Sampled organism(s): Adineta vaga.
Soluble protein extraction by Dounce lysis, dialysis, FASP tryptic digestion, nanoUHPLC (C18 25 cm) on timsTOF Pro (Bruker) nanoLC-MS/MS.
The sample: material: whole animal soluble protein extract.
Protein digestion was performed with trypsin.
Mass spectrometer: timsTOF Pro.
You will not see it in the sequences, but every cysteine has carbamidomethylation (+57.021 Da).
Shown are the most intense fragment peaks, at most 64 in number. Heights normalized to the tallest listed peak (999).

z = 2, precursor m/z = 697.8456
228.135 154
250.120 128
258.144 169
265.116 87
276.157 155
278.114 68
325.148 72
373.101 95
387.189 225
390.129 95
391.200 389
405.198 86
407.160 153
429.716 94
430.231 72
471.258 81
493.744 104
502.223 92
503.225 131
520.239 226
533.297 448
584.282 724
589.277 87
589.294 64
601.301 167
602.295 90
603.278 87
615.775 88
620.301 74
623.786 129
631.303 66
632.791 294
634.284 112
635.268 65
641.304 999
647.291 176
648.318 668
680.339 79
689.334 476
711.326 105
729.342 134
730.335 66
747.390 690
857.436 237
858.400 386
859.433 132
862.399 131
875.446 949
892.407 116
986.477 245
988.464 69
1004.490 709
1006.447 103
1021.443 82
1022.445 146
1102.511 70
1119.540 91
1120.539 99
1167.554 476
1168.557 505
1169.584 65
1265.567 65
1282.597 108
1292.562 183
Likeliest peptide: INYEQVDKEEK
Est. probability: 99%
Chemical formula: C60H95N15O23; Error: +3.0 ppm; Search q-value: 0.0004; Order not shown by the fragments: E10-K11
Assigned peaks:
228.135,b2
250.120,internal NY-28
258.144,y2-18
276.157,y2
278.114,internal NY
387.189,y3-18
391.200,b3
405.198,y3
407.160,internal NYE
429.716,y7-17^2
471.258,internal QVDK
493.744,y8-18^2
502.223,b4-18
520.239,b4
533.297,y4
584.282,y9^2
631.303,y5-17
632.791,y10-17^2
641.304,y10^2
648.318,y5
689.334,parent-17^2
730.335,b6-17
747.390,y6
857.436,y7-18
862.399,b7
875.446,y7
986.477,y8-18
1004.490,y8
1102.511,b9-17
1119.540,b9
1120.539,b9+i
1167.554,y9
1168.557,y9+i